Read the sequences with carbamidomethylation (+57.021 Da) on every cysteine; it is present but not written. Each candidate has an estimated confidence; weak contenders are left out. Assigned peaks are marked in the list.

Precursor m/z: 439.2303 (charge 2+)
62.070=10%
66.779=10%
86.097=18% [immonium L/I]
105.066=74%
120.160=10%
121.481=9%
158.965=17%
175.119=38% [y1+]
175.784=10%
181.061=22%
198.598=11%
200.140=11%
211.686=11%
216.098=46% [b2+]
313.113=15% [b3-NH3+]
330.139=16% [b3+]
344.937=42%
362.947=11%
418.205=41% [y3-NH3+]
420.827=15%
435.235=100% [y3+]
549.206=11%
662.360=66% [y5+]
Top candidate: SQNIPYR, probability 0.90
Modified residues: none
Molecular formula: C38H60N12O12
Calculated monoisotopic mass: 876.4454 Da
Error: +0.8 ppm
Explained intensity: 55%
Protein match: Dihydrolipoyl dehydrogenase (BJF96_g10033, A0A2J8D0L6)
Location: 411-417
Species: Verticillium dahliae

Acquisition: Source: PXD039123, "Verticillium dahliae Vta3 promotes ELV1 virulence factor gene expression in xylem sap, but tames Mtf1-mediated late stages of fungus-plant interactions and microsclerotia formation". Organism: Verticillium dahliae JR2. Recorded for this sample: strain: JR2; material: mycelium; medium: potato dextrose medium; time: 5 days growth; extract: GFP-Trap pull-down eluate. Peptides were produced with trypsin as the protease. The spectra were recorded on Q Exactive HF. Multiply charged fragments may be listed at their singly charged m/z, since the data were charge-deconvoluted.